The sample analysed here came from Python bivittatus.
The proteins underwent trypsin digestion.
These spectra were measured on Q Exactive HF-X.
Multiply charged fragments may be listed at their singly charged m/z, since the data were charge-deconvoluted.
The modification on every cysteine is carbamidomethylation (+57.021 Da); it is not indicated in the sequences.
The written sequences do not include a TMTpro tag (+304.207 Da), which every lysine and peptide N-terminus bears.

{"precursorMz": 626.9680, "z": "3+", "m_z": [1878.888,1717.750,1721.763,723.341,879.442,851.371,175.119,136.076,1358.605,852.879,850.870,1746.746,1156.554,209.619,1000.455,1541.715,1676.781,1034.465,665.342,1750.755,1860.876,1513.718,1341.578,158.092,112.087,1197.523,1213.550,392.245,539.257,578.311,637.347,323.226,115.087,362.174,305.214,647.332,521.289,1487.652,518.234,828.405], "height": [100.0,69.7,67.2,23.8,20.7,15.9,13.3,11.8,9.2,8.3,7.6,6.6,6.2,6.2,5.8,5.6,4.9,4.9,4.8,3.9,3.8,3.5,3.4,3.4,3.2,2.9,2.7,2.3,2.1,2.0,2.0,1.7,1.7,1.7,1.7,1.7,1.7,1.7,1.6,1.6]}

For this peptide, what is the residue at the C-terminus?
R, that is, arginine.

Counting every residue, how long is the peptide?
A total of 15 residues.

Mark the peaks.
175.119 = y1 +R | 539.257 = y5 | 723.341 = y7 +PS | 362.174 = y7++ | 879.442 = y8 +R | 1358.605 = y13 | 1487.652 = y14 +Q(+0.98) | 392.245 = b1 +S | 521.289 = b2 +Q(+0.98) | 578.311 = b3 +G | 665.342 = b4 +S | 828.405 = b5 +Y | 1000.455 = b7 +GD | 1156.554 = b8 +R | 1541.715 = b13 | 158.092 = y1-NH3 | 1034.465 = y10-NH3 | 1197.523 = y11-NH3 | 1341.578 = y13-NH3 | 647.332 = b4-H2O | 637.347 = a4 | 1513.718 = a13 | 1878.888 = prec | 112.087 = R-NH3 immonium | 136.076 = Y immonium | 305.214 = intact tag

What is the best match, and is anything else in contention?
  SQ(+0.98)GSYGDRPSGGSYR [0.99]

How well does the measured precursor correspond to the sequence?
The calculated m/z is 626.9682, so the error is -0.4 ppm.

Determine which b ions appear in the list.
b1, b2, b3, b4, b5, b7, b8 and b13.

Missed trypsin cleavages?
There are none.

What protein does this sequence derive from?
Cold-inducible RNA-binding protein isoform X1 (CIRBP, A0A9F2WKY0), residues 148 to 162.